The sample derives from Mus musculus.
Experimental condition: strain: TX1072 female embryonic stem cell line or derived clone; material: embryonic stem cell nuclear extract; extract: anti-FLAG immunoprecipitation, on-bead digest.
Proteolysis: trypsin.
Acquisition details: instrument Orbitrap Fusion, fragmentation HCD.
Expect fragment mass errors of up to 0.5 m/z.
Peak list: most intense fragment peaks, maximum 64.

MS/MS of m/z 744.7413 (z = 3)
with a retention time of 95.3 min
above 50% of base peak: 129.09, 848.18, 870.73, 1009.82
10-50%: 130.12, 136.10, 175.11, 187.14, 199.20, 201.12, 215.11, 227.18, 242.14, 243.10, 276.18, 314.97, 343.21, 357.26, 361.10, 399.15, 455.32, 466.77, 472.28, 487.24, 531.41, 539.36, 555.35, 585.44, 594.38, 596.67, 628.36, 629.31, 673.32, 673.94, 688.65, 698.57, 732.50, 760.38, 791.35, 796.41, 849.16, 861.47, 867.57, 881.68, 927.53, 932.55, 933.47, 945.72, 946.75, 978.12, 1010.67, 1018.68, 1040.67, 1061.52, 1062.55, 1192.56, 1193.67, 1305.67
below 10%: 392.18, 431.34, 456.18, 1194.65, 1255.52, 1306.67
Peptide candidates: {"TLKEIQTLLMEAENMALKR": 0.99}
Mods: none
Formula: C96H170N26O30S2
Calculated mass: 2231.2018 Da
Explained intensity: 42%
Taxon: Mus musculus
Precursor neutral mass: 2231.202 Da
Order not fixed by the main ion series: T1-L2, T7-L8, N14-M15, A16-K18
Ions assigned: 175.11 = y1 | 187.14 = a2 | 215.11 = b2 | 343.21 = b3 | 357.26 = b6++ | 431.34 = y7++ | 455.32 = b4-NH3 or b8-H2O++ | 466.77 = y8++ | 472.28 = b4 | 487.24 = y4 | 531.41 = y9++ | 585.44 = b5 | 596.67 = y10++ | 732.50 = y6 | 760.38 = y13++ | 796.41 = b7-H2O | 861.47 = y7 | 927.53 = b8 | 932.55 = y8 | 945.72 = y16++ | 1009.82 = y17++ | 1040.67 = b9 | 1061.52 = y9 | 1062.55 = y9 isotope | 1192.56 = y10 | 1193.67 = y10 isotope | 1305.67 = y11 | 1306.67 = y11 isotope